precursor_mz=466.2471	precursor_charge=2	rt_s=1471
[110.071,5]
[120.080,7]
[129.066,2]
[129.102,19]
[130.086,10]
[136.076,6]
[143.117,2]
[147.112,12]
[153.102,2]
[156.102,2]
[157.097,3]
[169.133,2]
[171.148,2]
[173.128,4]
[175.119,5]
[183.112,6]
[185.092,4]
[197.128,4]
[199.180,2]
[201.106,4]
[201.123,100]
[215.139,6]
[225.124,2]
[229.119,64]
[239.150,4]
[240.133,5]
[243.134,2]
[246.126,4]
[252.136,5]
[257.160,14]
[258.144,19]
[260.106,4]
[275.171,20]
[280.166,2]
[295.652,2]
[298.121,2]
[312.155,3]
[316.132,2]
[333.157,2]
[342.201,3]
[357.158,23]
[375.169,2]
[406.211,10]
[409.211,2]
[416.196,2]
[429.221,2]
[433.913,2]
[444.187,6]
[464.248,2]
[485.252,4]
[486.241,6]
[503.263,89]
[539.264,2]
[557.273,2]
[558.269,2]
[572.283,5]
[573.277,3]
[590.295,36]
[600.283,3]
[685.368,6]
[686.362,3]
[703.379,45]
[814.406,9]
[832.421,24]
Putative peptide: VELSPMQK
Reliability: confident, 99%
Formula: C40H70N10O13S
Monoisotopic mass: 930.4845 Da
Precursor error: -5.2 ppm
Intensity explained: 84%
Cleavages seen: 7 of 7
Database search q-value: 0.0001
Fragment matches:
129.102	y(1)-H2O
130.086	y(1)-NH3
147.112	y(1)
157.097	int SP-CO
185.092	int SP
201.123	a(2)
215.139	int EL-CO
225.124	int EL-H2O
229.119	b(2)
243.134	int EL
252.136	y(4)^2+
257.160	y(2)-H2O
258.144	y(2)-NH3
260.106	int MQ
275.171	y(2)
295.652	y(5)^2+
298.121	int SPM-H2O
316.132	int SPM
342.201	b(3)
357.158	int PMQ
406.211	y(3)
444.187	int SPMQ
485.252	y(4)-H2O
486.241	y(4)-NH3
503.263	y(4)
572.283	y(5)-H2O
590.295	y(5)
685.368	y(6)-H2O
703.379	y(6)
814.406	y(7)-H2O
832.421	y(7)

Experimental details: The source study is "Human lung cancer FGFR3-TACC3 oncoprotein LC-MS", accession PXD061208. Taxonomy: Homo sapiens. Sample details: strain: A549; material: cell lysate immunoprecipitate; genotype: FGFR3 overexpression; extract: anti-FLAG immunoprecipitation. Digest: trypsin. Instrument = Orbitrap Exploris 480; fragmentation = HCD.